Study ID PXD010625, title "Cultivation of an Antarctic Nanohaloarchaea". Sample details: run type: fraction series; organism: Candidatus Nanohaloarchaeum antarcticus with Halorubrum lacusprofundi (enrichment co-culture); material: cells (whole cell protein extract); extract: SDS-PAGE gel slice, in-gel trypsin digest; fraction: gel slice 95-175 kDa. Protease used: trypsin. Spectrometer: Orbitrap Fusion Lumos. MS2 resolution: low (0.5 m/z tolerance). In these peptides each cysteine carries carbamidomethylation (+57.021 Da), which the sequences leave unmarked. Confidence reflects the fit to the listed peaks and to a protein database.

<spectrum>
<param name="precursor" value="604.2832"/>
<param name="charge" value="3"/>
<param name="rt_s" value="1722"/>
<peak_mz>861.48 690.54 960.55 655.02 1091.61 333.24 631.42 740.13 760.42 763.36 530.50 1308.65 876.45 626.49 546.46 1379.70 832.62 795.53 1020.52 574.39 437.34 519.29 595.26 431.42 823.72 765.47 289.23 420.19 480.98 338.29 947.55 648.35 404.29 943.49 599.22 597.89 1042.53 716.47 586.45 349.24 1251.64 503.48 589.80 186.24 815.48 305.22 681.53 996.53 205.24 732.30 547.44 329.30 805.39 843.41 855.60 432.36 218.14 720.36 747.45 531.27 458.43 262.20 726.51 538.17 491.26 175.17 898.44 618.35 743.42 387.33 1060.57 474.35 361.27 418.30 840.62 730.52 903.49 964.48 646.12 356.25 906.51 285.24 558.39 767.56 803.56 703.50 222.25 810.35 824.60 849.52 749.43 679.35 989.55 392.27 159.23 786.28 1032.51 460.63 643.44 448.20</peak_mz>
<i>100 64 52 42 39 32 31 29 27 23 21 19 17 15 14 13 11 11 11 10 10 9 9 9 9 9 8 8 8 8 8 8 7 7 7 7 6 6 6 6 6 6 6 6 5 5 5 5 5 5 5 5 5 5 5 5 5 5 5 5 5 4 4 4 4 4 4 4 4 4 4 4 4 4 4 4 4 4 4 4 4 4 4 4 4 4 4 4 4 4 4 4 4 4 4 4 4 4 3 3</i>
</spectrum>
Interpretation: FGQVAGCMVTEGHVYR
Certainty: 99%
Modifications: only the fixed ones
Calculated mass: 1809.8291 Da
Mass error: -0.7 ppm
Matched intensity: 58%
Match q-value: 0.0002
Observed mass: 1809.828 Da
Order not fixed by the main ion series: none
Assigned peaks:
| m/z | ion |
|---|---|
| 175.17 | y1 |
| 338.29 | y2 |
| 437.34 | y3 |
| 574.39 | y4 |
| 631.42 | y5 |
| 760.42 | y6 |
| 861.48 | y7 |
| 431.42 | y7++ |
| 960.55 | y8 |
| 480.98 | y8++ |
| 1091.61 | y9 |
| 546.46 | y9++ |
| 1251.64 | y10 |
| 626.49 | y10++ |
| 1308.65 | y11 |
| 655.02 | y11++ |
| 1379.70 | y12 |
| 690.54 | y12++ |
| 740.13 | y13++ |
| 832.62 | y15++ |
| 205.24 | b2 |
| 333.24 | b3 |
| 503.48 | b5 |
| 720.36 | b7 |
| 743.42 | y6-NH3 |
| 823.72 | y15-H2O++ |
| 305.22 | a3 |